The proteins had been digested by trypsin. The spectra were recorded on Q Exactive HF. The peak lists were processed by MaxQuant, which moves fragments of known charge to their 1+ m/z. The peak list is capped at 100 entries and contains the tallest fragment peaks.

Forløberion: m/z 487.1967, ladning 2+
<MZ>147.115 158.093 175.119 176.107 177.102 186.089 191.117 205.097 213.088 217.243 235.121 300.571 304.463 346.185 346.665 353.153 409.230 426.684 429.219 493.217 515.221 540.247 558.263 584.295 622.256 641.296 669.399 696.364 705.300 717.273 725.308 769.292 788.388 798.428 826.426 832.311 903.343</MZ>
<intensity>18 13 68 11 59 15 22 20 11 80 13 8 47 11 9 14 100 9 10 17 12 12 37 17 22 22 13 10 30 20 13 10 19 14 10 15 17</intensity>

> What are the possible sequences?
* GFM(ox)EM(ox)NGR	firm

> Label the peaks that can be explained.
y1 at 175.119 | a2 at 177.102 | y5-CH4SO at 558.263 | y6-CH4SO at 705.300 | y5 at 622.256 | b2 at 205.097 | y4 at 493.217 | y1-NH3 at 158.093 | y3 at 346.185 | y4-CH4SO at 429.219 | y6 at 769.292

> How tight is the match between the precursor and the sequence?
The m/z should be 487.1969 in theory, so the error is -0.5 ppm.